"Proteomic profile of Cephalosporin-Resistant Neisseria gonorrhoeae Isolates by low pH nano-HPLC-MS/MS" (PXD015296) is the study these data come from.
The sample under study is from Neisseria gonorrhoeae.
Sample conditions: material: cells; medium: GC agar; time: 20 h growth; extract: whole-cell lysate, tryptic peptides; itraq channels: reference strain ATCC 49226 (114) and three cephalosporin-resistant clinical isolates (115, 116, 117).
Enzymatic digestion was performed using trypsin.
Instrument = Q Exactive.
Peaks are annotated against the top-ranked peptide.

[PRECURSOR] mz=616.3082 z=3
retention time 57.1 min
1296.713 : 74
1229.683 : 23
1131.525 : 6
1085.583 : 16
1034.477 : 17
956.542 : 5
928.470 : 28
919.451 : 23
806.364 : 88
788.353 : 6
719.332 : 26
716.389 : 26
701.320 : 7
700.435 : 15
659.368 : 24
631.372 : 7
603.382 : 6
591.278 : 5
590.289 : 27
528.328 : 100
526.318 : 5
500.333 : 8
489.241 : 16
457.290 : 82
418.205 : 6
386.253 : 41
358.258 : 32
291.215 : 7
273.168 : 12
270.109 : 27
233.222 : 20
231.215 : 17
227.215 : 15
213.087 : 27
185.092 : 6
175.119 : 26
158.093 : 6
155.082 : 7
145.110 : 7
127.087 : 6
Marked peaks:
- y1, 175.119
- y3, 418.205
- y4, 489.241
- y5, 590.289
- y6, 719.332
- y7, 806.364
- y8, 919.451
- y9, 1034.477
- y10, 1131.525
- b2, 273.168
- b3, 386.253
- b4, 457.290
- b5, 528.328
- b6, 659.368
- b7, 716.389
- b9, 928.470
- y1-17, 158.093
- y6-18, 701.320
- y7-18, 788.353
- a3, 358.258
- a5, 500.333
- a6, 631.372
- int. GP-28, 127.087
- int. GP, 155.082
- int. PD-28, 185.092
- int. PD, 213.087
- int. GPD, 270.109
- intact tag, 145.110
Likeliest peptide: [iTRAQ4plex]-AGIAAMGPDISETAQDR - 99%
Mods: an iTRAQ 4-plex tag on the N-terminus | Monoisotopic mass: 1845.9013 Da | Measured neutral mass: 1845.903 Da